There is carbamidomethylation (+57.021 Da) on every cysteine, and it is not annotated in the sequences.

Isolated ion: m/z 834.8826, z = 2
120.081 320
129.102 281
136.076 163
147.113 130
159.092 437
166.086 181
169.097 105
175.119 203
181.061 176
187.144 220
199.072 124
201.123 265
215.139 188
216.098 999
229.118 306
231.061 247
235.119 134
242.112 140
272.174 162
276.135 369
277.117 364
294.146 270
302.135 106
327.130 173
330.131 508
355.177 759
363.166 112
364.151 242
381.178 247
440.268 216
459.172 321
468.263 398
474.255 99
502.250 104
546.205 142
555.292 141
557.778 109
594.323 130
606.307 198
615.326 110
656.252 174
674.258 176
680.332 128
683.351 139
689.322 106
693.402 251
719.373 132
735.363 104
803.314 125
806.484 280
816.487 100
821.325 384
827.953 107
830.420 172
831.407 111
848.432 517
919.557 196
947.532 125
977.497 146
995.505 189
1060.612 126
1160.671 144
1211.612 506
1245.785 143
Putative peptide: DDVESQFPAWISQF 99%
Calculated mass: 1667.7468 Da
Share of listed intensity explained: 51%
Cleavages seen: 10 of 13
From protein: SUN domain-containing protein 2 (SUN2, Q9UH99)
Location: 451-464
Taxon: Homo sapiens
Neutral mass: 1667.751 Da
Peak labels: internal PAW at 355.177 | y7 at 848.432 | b3 at 330.131 | imm. W at 159.092 | internal PAWI at 468.263 | b7 at 821.325 | y2-H2O at 276.135 | y2-NH3 at 277.117 | b4 at 459.172 | imm. F at 120.081 | y2 at 294.146 | b2 at 231.061 | y3 at 381.178 | y3-NH3 at 364.151 | y8 at 995.505 | y1 at 166.086 | b6 at 674.258 | b6-H2O at 656.252 | y7-H2O at 830.420 | y8-H2O at 977.497 | b5 at 546.205 | internal PAWIS at 555.292 | internal PAWISQ at 683.351 | y5 at 680.332 | b7-H2O at 803.314 | y3-H2O at 363.166 | y7-NH3 at 831.407 | a3 at 302.135

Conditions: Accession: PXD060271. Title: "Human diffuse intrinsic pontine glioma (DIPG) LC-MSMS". Sample: Homo sapiens. Sample details: material: cells; extract: anti-Flag immunoprecipitation. The proteins had been digested by trypsin. MS2 spectra: HCD, acquired on Q Exactive HF.